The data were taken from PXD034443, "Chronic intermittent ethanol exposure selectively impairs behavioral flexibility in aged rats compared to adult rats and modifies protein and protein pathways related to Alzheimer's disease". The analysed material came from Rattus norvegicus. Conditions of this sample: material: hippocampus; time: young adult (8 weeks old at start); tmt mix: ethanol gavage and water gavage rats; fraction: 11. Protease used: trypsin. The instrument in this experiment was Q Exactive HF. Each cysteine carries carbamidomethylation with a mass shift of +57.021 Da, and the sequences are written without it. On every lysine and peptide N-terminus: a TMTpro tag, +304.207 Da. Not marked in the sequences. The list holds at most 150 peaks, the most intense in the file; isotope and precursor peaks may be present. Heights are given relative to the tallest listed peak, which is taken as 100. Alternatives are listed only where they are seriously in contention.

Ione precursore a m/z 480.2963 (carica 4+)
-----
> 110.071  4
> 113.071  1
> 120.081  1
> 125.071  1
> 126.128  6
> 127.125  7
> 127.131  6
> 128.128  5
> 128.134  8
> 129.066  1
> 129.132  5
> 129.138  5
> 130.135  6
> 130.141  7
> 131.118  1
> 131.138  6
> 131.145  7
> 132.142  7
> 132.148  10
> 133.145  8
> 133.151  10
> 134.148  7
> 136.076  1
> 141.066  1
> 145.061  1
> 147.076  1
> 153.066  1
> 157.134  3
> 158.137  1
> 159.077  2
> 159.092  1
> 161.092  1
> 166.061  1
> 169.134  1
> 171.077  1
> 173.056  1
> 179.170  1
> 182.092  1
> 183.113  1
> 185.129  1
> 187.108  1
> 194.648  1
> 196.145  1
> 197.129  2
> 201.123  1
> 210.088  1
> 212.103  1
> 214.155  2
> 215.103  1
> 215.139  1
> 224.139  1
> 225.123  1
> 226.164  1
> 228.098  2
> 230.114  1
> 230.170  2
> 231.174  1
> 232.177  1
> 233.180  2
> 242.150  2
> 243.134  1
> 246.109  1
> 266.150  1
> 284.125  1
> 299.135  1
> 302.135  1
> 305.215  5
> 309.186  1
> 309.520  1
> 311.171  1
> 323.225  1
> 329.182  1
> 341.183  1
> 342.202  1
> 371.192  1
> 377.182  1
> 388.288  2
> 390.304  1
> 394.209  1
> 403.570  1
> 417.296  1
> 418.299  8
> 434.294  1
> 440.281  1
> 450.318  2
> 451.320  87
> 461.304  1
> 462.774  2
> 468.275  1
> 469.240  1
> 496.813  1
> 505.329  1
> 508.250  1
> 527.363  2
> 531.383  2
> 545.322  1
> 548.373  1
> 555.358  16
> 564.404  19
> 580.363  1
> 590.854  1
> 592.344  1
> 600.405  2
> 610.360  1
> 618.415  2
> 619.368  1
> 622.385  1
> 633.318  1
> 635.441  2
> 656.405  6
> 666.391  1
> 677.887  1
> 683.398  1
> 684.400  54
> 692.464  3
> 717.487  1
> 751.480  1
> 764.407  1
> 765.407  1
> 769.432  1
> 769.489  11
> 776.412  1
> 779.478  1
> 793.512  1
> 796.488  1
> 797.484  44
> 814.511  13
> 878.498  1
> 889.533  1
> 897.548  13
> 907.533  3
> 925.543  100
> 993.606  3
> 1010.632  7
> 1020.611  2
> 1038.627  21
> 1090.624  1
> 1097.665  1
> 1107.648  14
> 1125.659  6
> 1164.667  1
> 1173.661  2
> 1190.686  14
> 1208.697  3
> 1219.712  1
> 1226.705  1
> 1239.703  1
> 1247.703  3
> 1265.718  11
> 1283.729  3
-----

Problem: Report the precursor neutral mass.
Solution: 1917.156 Da, found by subtracting 1.00728 from the m/z and multiplying the difference by 4.

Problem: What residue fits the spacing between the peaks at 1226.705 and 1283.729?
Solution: Observed difference: 57.024. Matching residue: glycine (G). Residue mass: 57.021.

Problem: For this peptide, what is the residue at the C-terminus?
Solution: Lysine (K).

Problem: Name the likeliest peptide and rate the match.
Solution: LHEIQISTGAIK (99%)

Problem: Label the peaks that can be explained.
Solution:
- imm. H, 110.071
- reporter, 126.128
- reporter, 127.125
- reporter, 127.131
- reporter, 128.128
- reporter, 128.134
- internal GA, 129.066
- reporter, 129.132
- reporter, 129.138
- reporter, 130.135
- reporter, 130.141
- reporter, 131.138
- reporter, 131.145
- reporter, 132.142
- reporter, 132.148
- reporter, 133.145
- reporter, 133.151
- reporter, 134.148
- internal TG-H2O, 141.066
- internal AI-CO, 157.134
- internal AI-CO isotope, 158.137
- internal TG, 159.077
- internal IS-H2O, 183.113
- internal AI, 185.129
- internal IS, 201.123
- internal TGA-H2O, 212.103
- internal IQ-CO, 214.155
- internal EI-CO, 215.139
- internal EI-H2O, 225.123
- y1++, 226.164
- internal STG-H2O, 228.098
- internal TGA, 230.114
- internal IQ, 242.150
- internal EI, 243.134
- internal STG, 246.109
- intact tag, 305.215
- internal QIS-H2O, 311.171
- internal QIS, 329.182
- internal EIQ, 371.192
- a1, 390.304
- b1, 418.299
- y1-NH3, 434.294
- y1, 451.320
- internal HEIQ, 508.250
- a2, 527.363
- b2, 555.358
- y2, 564.404
- y3-NH3, 618.415
- y3, 635.441
- a3, 656.405
- b3-H2O, 666.391
- b10++, 677.887
- b3, 684.400
- y4, 692.464
- a4, 769.489
- b4-H2O, 779.478
- y5, 793.512
- b4, 797.484
- a5, 897.548
- b5-H2O, 907.533
- b5, 925.543
- a6, 1010.632
- b6-H2O, 1020.611
- b6, 1038.627
- a7, 1097.665
- b7-H2O, 1107.648
- b7, 1125.659
- b8-H2O, 1208.697
- b8, 1226.705
- b9-H2O, 1265.718
- b9, 1283.729

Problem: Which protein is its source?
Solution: BMP/retinoic acid-inducible neural-specific protein 1 (Brinp1, Q925T8), residues 182 to 193.

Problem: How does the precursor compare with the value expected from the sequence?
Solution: theoretical_mz=480.2959; error=+0.9 ppm.

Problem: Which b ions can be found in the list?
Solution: b1, b2, b3, b4, b5, b6, b7, b8, b9 and b10.

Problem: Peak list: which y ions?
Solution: y1, y2, y3, y4 and y5.